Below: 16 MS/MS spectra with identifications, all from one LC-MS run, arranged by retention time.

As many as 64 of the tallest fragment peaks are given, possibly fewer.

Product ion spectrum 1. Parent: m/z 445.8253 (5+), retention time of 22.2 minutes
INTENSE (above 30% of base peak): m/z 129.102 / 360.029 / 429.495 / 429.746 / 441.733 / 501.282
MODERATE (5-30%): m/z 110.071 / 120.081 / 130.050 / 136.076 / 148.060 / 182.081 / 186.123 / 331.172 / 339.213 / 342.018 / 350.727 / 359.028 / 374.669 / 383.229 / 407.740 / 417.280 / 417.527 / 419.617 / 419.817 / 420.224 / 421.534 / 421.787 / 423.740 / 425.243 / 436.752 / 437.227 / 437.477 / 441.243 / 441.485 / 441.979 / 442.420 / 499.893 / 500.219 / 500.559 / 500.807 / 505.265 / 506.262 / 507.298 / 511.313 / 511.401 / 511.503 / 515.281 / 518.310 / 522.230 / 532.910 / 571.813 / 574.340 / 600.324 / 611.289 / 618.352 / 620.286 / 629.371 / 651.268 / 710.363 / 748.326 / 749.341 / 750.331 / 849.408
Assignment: SRSLGKVGTRCCTKPESERM - 0.90
What each peak is: 331.172 is b3, 374.669 is y6 2+, 442.420 is prec-NH3 5+, 499.893 is y13 3+, 501.282 is b5, 522.230 is y4, 532.910 is y14 3+, 629.371 is b6, 651.268 is y5, 748.326 is y6, 749.341 is y13 2+

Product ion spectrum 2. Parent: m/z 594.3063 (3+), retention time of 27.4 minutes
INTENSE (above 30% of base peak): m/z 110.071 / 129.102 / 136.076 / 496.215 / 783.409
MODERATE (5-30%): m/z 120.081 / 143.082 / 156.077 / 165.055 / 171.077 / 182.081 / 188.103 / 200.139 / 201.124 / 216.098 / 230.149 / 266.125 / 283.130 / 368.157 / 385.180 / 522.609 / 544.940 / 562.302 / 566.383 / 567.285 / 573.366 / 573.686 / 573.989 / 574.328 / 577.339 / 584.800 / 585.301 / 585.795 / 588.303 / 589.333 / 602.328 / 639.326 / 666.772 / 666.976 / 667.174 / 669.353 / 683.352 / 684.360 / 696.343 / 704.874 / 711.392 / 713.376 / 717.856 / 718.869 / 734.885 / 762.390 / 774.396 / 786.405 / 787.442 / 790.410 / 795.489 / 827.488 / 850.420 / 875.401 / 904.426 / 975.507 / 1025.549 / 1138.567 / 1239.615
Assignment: NTPTKTYGMGKGRAADL - 0.99
What each peak is: 136.076 is imm Y, 188.103 is a2, 216.098 is b2, 522.609 is y15 3+, 585.301 is y6-NH3, 588.303 is prec-H2O 3+, 602.328 is y6, 684.360 is y13 2+, 734.885 is y14 2+, 783.409 is y15 2+, 787.442 is y8, 975.507 is y10, 1138.567 is y11, 1239.615 is y12

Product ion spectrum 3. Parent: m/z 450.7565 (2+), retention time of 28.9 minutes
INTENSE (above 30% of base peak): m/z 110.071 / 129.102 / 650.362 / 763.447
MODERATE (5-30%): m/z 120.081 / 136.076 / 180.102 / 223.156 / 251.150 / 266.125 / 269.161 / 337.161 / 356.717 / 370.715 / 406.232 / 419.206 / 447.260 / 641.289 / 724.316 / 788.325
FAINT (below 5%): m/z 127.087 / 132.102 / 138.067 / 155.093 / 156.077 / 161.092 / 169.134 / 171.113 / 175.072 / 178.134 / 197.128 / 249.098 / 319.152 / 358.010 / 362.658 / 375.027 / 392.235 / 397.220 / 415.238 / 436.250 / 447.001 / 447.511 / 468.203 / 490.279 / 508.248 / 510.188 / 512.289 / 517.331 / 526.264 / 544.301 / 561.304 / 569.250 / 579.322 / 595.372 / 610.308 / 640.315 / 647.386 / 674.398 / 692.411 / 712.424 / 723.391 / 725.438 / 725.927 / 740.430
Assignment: HLGRYLAA - 0.99
What each peak is: 110.071 is imm H, 136.076 is imm Y, 161.092 is y2, 171.113 is LG internal, 223.156 is a2, 251.150 is b2, 370.715 is b6 2+, 406.232 is b7 2+, 490.279 is LGRY internal, 610.308 is b5-NH3, 650.362 is y6, 723.391 is b6-NH3, 763.447 is y7

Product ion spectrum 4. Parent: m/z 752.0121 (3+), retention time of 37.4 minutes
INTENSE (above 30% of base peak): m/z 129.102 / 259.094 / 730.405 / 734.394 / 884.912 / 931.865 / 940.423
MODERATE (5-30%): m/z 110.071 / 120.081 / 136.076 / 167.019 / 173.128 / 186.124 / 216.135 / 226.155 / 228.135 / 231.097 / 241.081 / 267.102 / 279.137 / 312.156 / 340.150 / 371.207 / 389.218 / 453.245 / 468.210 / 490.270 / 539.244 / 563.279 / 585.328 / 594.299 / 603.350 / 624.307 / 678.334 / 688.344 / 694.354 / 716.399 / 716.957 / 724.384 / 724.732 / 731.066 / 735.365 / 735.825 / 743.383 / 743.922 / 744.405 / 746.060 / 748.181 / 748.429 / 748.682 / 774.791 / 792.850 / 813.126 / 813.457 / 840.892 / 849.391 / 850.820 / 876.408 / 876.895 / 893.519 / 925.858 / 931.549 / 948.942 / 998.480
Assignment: EEVQALDDTERGSGGFGSTGKN - 0.90
What each peak is: 120.081 is imm F, 231.097 is a2, 241.081 is b2-H2O, 259.094 is b2, 340.150 is b3-H2O, 468.210 is b4-H2O, 539.244 is b5-H2O, 563.279 is y6, 735.825 is b14-NH3 2+, 792.850 is y16 2+, 840.892 is y17-NH3 2+, 849.391 is y17 2+, 876.408 is y18-NH3 2+, 884.912 is y18 2+, 940.423 is y19-NH3 2+, 948.942 is y19 2+, 998.480 is y20 2+

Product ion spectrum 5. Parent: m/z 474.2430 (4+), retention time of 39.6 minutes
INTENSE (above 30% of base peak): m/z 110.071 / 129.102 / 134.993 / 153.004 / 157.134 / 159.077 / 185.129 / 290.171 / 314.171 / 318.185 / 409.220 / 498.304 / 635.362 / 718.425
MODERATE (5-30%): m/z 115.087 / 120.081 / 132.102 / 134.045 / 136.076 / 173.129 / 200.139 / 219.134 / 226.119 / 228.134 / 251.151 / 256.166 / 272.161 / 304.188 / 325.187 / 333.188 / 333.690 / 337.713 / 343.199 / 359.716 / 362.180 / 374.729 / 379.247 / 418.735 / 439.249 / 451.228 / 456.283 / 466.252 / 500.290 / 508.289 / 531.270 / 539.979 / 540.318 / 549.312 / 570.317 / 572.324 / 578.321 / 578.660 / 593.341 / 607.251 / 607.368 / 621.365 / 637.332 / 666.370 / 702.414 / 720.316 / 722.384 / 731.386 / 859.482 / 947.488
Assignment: KHLVDEPQNLIKQNCD - 0.90
What each peak is: 110.071 is imm H, 134.045 is y1, 379.247 is b3, 531.270 is b9 2+, 593.341 is b5, 607.251 is y5, 722.384 is b6, 947.488 is b8

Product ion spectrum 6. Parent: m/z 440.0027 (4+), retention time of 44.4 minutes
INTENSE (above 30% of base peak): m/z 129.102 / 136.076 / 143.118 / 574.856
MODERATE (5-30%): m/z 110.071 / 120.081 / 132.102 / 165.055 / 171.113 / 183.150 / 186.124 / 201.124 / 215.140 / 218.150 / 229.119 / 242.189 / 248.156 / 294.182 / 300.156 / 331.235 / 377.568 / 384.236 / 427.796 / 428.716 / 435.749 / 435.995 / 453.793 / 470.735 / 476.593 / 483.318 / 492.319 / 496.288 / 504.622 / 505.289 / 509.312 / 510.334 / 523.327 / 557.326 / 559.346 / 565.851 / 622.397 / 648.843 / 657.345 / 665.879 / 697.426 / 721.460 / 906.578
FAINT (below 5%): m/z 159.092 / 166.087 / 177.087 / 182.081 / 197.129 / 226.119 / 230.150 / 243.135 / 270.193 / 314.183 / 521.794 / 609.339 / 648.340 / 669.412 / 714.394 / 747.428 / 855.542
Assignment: RLNKDNDTLKDLLKA - 0.90
What each peak is: 201.124 is y2-NH3, 218.150 is y2, 248.156 is b4-NH3 2+, 270.193 is b2, 314.183 is b5 2+, 331.235 is y3, 384.236 is b3, 428.716 is b7 2+, 435.749 is prec-NH3 4+, 559.346 is y5, 648.340 is b11-H2O 2+, 648.843 is b11-H2O 2+ M+1, 657.345 is b11 2+

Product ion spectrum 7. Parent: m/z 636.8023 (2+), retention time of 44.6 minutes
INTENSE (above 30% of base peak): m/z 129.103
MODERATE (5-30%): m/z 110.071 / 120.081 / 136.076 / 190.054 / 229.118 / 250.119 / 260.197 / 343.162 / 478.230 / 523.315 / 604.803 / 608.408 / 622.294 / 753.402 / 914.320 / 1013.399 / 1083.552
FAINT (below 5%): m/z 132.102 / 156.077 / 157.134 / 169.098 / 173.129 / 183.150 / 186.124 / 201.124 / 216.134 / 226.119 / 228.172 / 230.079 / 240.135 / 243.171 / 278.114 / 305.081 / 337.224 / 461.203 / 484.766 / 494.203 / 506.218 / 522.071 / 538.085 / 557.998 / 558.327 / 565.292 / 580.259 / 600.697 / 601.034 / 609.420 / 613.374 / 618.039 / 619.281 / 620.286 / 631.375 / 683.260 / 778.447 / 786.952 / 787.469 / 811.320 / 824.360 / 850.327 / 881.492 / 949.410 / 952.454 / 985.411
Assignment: [Acetyl]-M[Oxidation]DSKYQCVKL - 0.99
What each peak is: 132.102 is y1, 136.076 is imm Y, 190.054 is b1, 243.171 is y2-NH3, 260.197 is y2, 305.081 is b2, 484.766 is y8 2+, 604.803 is prec-CH4SO 2+, 753.402 is y6, 881.492 is y7, 949.410 is b8-CH4SO, 1083.552 is y9

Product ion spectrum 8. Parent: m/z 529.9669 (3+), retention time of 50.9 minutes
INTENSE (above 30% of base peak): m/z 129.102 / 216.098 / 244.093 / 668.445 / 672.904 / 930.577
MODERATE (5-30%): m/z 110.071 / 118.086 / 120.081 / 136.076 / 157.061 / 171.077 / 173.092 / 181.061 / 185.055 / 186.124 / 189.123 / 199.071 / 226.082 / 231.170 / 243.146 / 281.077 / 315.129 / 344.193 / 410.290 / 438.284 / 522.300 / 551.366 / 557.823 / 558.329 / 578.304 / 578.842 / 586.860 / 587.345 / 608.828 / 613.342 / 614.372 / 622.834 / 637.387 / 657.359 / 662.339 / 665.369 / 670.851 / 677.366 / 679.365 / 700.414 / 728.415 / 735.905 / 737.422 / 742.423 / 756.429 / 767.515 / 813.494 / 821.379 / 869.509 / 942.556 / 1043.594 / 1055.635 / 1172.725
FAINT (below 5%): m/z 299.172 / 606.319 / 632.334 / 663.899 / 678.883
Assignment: NEATGGKYVPRAILV - 0.99
What each peak is: 118.086 is y1, 136.076 is imm Y, 173.092 is AT internal, 186.124 is GK internal, 216.098 is a2, 226.082 is b2-H2O, 231.170 is y2, 243.146 is GGK internal, 244.093 is b2, 315.129 is b3, 344.193 is TGGK internal, 438.284 is PRAI internal, 551.366 is PRAIL internal, 578.304 is b11-H2O 2+, 586.860 is y11 2+, 637.387 is y12 2+, 663.899 is y13-H2O 2+, 668.445 is y6, 670.851 is b13-NH3 2+, 672.904 is y13 2+, 679.365 is b13 2+, 728.415 is y14-H2O 2+, 735.905 is b14 2+, 737.422 is y14 2+, 767.515 is y7, 821.379 is b8, 930.577 is y8, 1172.725 is y11

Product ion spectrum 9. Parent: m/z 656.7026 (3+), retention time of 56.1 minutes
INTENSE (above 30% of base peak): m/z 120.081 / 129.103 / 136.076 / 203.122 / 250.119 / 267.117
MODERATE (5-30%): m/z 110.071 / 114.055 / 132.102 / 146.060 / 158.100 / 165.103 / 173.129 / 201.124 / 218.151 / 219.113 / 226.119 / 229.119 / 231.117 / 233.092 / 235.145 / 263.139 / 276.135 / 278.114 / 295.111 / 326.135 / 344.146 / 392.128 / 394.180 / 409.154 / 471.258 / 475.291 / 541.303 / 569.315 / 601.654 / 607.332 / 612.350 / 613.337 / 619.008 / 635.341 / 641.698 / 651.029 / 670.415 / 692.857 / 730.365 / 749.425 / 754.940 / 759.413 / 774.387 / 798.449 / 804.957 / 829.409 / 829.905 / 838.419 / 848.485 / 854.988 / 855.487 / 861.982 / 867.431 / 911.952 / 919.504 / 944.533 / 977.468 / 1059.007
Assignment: [Acetyl]-AETVADTRRLITKPQNL - 0.90
What each peak is: 114.055 is b1, 132.102 is y1, 229.119 is y2-NH3, 326.135 is b3-H2O, 344.146 is b3, 471.258 is y4, 651.029 is prec-NH3 3+, 670.415 is y11 2+, 749.425 is b13 2+, 754.940 is y13-NH3 2+, 854.988 is y15-NH3 2+, 855.487 is y15-NH3 2+ M+1, 861.982 is b15 2+
Looks chimeric with: NYMVYMFQYDSTHGKFHGTVKA/4 at m/z 656.81, with 218.151 is y2, 278.114 is b2, 409.154 is b3, 475.291 is y5, 612.350 is y6, 759.413 is y7, 944.533 is y9

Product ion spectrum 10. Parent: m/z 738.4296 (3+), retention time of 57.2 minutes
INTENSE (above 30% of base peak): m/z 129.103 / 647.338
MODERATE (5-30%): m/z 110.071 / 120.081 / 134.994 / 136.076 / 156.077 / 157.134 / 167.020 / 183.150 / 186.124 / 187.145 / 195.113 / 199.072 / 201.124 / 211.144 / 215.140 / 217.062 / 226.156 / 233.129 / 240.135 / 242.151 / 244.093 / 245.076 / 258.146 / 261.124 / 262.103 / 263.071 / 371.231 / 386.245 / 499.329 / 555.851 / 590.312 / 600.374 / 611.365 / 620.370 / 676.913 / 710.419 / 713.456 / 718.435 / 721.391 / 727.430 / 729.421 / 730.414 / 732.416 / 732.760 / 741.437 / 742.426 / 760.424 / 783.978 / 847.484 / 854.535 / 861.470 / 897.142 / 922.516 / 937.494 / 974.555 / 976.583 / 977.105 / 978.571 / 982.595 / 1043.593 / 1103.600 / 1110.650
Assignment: KELKELIQKELTIGSKLQD - 0.99
What each peak is: 187.145 is LT-CO internal, 215.140 is LT internal, 240.135 is b2-H2O, 242.151 is IQ internal, 244.093 is y2-H2O, 245.076 is y2-NH3, 258.146 is b2, 262.103 is y2, 371.231 is b3, 499.329 is b4, 555.851 is b9 2+, 590.312 is y5, 611.365 is b10-H2O 2+, 620.370 is b10 2+, 647.338 is y6, 676.913 is b11 2+, 718.435 is b12-H2O 2+, 727.430 is b12 2+, 732.416 is prec-H2O 3+, 732.760 is prec-NH3 3+, 760.424 is y7, 783.978 is b13 2+, 847.484 is b15-NH3 2+, 854.535 is b7, 861.470 is y8, 974.555 is y9, 976.583 is b17 2+, 978.571 is y17 2+, 982.595 is b8, 1103.600 is y10

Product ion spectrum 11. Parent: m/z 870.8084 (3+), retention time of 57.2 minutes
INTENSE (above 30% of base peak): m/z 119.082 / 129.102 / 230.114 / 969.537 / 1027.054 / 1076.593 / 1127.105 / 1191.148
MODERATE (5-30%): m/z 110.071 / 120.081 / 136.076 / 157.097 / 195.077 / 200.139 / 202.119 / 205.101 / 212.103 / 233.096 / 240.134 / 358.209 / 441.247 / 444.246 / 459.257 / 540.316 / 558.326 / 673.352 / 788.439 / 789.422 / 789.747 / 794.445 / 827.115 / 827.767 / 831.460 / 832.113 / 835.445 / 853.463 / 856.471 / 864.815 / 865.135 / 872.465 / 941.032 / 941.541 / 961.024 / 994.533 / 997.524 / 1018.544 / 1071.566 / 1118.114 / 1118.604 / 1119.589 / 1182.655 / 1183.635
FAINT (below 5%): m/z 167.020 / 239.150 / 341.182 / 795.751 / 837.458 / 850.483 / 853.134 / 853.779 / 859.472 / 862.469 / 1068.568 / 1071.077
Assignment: TQKTVDGPSGKLWRDGRGALQNII - 0.90
What each peak is: 202.119 is a2, 212.103 is b2-H2O, 230.114 is b2, 341.182 is b3-NH3, 358.209 is b3, 441.247 is b4-H2O, 444.246 is KTVD internal, 459.257 is b4, 540.316 is b5-H2O, 558.326 is b5, 673.352 is b6, 794.445 is y22 3+, 835.445 is b15 2+, 864.815 is prec-H2O 3+, 865.135 is prec-NH3 3+, 941.032 is y17 2+, 941.541 is y9, 961.024 is y18-NH3 2+, 969.537 is y18 2+, 997.524 is b19-NH3 2+, 1018.544 is y19-NH3 2+, 1027.054 is y19 2+, 1076.593 is y20 2+, 1118.114 is y21-H2O 2+, 1118.604 is y21-NH3 2+, 1127.105 is y21 2+, 1182.655 is y22-NH3 2+, 1183.635 is b22 2+, 1191.148 is y22 2+

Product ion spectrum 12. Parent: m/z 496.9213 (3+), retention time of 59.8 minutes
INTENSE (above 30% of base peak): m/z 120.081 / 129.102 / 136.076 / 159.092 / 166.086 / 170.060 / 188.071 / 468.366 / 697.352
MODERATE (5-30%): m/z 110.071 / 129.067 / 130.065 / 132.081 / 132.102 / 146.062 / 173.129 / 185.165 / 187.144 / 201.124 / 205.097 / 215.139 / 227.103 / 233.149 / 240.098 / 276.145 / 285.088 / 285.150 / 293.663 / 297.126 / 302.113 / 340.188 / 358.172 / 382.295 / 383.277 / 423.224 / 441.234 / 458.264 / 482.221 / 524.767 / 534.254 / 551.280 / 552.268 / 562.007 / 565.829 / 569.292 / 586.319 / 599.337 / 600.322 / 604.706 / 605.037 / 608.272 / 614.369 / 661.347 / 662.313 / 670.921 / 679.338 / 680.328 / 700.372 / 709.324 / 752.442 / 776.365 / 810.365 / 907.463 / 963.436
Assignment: WDLNEGKHLYTL - 0.90
What each peak is: 110.071 is imm H, 132.102 is y1, 136.076 is imm Y, 159.092 is imm W, 215.139 is y2-H2O, 233.149 is y2, 302.113 is b2, 482.221 is b8-NH3 2+, 679.338 is b11 2+, 963.436 is b8-NH3

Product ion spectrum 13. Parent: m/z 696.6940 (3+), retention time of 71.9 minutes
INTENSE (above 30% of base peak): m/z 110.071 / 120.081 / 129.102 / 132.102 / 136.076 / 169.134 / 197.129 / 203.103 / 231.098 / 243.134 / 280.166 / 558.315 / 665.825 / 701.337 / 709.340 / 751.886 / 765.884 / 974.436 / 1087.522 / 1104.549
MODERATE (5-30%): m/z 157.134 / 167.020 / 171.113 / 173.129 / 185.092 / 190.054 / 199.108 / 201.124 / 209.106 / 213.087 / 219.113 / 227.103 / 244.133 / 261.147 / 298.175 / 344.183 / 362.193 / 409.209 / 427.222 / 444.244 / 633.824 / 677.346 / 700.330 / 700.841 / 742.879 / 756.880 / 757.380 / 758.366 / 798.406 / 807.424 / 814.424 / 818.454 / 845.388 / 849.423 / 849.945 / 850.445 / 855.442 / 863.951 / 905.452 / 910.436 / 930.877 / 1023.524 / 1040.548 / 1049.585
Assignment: [Acetyl]-M[Oxidation]NARGLGSELKDSIPVTEL - 0.99
What each peak is: 132.102 is y1, 169.134 is PV-CO internal, 171.113 is GL internal, 173.129 is SI-CO internal, 190.054 is b1, 197.129 is PV internal, 201.124 is SI internal, 203.103 is TE-CO internal, 213.087 is TE-H2O internal, 231.098 is TE internal, 243.134 is y2-H2O, 261.147 is y2, 280.166 is SIP-H2O internal, 298.175 is SIP internal, 344.183 is y3-H2O, 362.193 is y3, 427.222 is PVTE internal, 444.244 is LKDS internal, 558.315 is y5, 665.825 is b12 2+, 700.330 is b13-H2O 2+, 701.337 is b6, 709.340 is b13 2+, 756.880 is b14-H2O 2+, 757.380 is b14-NH3 2+, 758.366 is b7, 765.884 is b14 2+, 845.388 is b8, 855.442 is y8-H2O, 863.951 is b16 2+, 905.452 is b17-H2O 2+, 910.436 is b9-CH4SO, 974.436 is b9, 1023.524 is b10-CH4SO, 1087.522 is b10

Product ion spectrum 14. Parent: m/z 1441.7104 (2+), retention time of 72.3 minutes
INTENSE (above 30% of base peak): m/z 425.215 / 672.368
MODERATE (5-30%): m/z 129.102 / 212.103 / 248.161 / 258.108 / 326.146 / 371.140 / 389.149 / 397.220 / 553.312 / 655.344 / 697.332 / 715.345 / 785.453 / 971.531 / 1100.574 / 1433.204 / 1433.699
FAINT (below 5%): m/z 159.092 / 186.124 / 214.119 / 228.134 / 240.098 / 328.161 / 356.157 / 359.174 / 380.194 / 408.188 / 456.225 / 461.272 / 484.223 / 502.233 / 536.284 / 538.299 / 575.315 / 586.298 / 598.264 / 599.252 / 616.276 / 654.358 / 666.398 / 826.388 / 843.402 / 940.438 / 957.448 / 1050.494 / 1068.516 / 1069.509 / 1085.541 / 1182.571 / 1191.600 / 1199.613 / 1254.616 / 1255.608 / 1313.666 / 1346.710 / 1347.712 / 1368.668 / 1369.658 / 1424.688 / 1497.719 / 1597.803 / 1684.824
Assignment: EQMLNVQNKNSSYFVEWIPNNVKT - 0.99
What each peak is: 159.092 is imm W, 186.124 is NV-CO internal, 212.103 is PN internal, 214.119 is NV internal, 228.134 is LN internal, 240.098 is b2-H2O, 248.161 is y2, 258.108 is b2, 326.146 is PNN internal, 328.161 is NNV internal, 359.174 is MLN internal, 371.140 is b3-H2O, 389.149 is b3, 425.215 is PNNV internal, 461.272 is y4, 484.223 is b4-H2O, 502.233 is b4, 553.312 is PNNVK internal, 575.315 is y5, 598.264 is b5-H2O, 599.252 is b5-NH3, 616.276 is b5, 654.358 is y6-H2O, 655.344 is y6-NH3, 672.368 is y6, 697.332 is b6-H2O, 715.345 is b6, 785.453 is y7, 843.402 is b7, 957.448 is b8, 971.531 is y8, 1068.516 is b9-NH3, 1085.541 is b9, 1100.574 is y9, 1346.710 is y11, 1347.712 is y11 M+1, 1368.668 is y23-NH3 2+, 1433.204 is prec-NH3 2+, 1433.699 is prec-NH3 2+ M+1

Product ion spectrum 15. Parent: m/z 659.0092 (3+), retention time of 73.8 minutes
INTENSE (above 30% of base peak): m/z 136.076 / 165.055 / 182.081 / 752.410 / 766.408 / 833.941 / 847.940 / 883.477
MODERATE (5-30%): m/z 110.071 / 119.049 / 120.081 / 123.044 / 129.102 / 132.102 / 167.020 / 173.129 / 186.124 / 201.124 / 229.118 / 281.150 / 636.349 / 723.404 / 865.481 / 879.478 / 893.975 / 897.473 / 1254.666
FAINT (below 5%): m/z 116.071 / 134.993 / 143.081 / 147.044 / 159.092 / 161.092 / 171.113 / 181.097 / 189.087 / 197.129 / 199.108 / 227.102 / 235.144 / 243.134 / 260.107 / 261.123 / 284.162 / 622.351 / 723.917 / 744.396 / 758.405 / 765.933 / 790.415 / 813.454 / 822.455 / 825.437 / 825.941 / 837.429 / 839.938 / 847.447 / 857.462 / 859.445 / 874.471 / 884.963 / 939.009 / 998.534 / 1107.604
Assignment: STILYSRRFFPYYVY - 0.90
What each peak is: 120.081 is imm F, 136.076 is imm Y, 161.092 is a2, 182.081 is y1, 189.087 is b2, 261.123 is PY internal, 281.150 is y2, 284.162 is b3-H2O, 636.349 is b10 2+, 766.408 is b12 2+, 837.429 is y12 2+, 847.940 is b13 2+, 884.963 is y13-H2O 2+, 893.975 is y13 2+, 897.473 is b14 2+, 1107.604 is b9-NH3, 1254.666 is b10-NH3

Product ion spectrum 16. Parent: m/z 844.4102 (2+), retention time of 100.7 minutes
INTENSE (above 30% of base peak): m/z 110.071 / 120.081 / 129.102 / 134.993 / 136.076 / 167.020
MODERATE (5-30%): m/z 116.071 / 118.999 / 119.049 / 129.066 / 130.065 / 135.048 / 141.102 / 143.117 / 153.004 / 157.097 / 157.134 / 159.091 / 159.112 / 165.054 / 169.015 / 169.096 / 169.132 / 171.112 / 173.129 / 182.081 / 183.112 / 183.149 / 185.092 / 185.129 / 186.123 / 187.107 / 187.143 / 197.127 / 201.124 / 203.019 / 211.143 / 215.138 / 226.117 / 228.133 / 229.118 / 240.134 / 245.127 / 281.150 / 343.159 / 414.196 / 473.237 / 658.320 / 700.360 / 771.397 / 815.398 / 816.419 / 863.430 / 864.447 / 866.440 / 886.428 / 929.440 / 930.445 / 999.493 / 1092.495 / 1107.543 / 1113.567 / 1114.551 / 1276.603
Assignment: AINDPFIDLNYMVY - 0.90
What each peak is: 120.081 is imm F, 136.076 is imm Y, 157.134 is a2, 182.081 is y1, 185.129 is b2, 281.150 is y2, 343.159 is IND internal, 414.196 is b4, 473.237 is DPFI internal, 658.320 is b6, 700.360 is PFIDLN internal, 771.397 is b7, 886.428 is b8, 1113.567 is b10, 1276.603 is b11

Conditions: Species in the dataset: Escherichia coli and Homo sapiens. The study asks whether proteasome-derived peptides act as antimicrobial defense peptides and how proteasome composition changes during bacterial infection. A549 lung epithelial cells were infected with Salmonella enterica for 1 or 4 hours in triplicate and analysed by whole-cell shotgun proteomics, peptidomics of proteasome-derived peptides (MAPP) and proteasome pull-down proteomics. Recorded for this sample: strain: A549; material: cells. Prep note: protease digestion skipped. Spectra were recorded on Orbitrap Exploris 480 using HCD fragmentation.